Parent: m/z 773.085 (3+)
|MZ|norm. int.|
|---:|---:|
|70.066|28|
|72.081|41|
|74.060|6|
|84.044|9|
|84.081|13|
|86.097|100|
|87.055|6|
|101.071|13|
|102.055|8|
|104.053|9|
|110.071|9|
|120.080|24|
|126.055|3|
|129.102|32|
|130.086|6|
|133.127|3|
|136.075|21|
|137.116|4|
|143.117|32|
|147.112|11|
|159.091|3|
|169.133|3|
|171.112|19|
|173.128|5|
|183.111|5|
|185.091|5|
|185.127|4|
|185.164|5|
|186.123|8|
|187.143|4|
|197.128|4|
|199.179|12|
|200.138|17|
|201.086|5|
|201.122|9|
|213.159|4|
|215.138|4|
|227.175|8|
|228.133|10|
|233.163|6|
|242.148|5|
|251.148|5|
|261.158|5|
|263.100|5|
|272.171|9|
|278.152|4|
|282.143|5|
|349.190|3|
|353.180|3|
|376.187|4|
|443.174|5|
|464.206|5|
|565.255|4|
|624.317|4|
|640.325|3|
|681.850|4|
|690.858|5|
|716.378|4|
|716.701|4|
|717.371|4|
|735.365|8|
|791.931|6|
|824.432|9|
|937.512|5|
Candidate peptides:
- AVTGYKDPYSGKLISLFQAMK (90%)
Calculated monoisotopic mass: 2316.2188 Da
Matched intensity: 74%
Bond coverage: 8 of 20
Measured neutral mass: 2316.233 Da
Fragment matches: {"y1": 147.112, "y1++": 74.060, "y2": 278.152, "y3": 349.190, "y5": 624.317, "y7": 824.432, "y8": 937.512, "y14++": 791.931, "y19+++": 716.378, "b2": 171.112, "b7": 735.365, "b13++": 690.858, "y1-H2O": 129.102, "y1-NH3": 130.086, "b13-H2O++": 681.850, "a2": 143.117, "int VT-CO": 173.128, "int VT-H2O": 183.111, "int GK": 186.123, "int LI-CO": 199.179, "int VT": 201.122, "int LI": 227.175, "int LF-CO": 233.163, "int LF": 261.158, "P immonium": 70.066, "V immonium": 72.081, "Q-NH3 immonium": 84.044, "K-NH3 immonium": 84.081, "L/I immonium": 86.097, "Q immonium": 101.071, "M immonium": 104.053, "F immonium": 120.080, "Y immonium": 136.075}

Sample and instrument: Biological source: Homo sapiens. Enzymatic digestion was performed using trypsin. Fragmentation = HCD.